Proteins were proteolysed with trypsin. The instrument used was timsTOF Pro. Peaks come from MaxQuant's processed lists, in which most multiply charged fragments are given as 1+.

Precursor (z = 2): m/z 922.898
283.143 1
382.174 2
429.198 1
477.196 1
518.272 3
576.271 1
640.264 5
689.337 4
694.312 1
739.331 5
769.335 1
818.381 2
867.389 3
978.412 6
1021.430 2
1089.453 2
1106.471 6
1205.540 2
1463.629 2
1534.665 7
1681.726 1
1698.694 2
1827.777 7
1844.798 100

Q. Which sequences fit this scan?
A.
* YFAEEVQC(cam)EGNSFHK, 0.99

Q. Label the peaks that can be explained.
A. 1844.798 precursor+; 1534.665 y13+; 978.412 y8+; 1106.471 y9+; 640.264 b5+; 739.331 b6+; 689.337 y6+; 518.272 y4+; 867.389 b7+; 382.174 b3+; 1205.540 y10+; 1698.694 b14+; 818.381 y7+; 1089.453 y9-NH3+; 1463.629 y12+; 1681.726 y14+; 477.196 int. FAEE; 283.143 a2+; 429.198 int. AEEV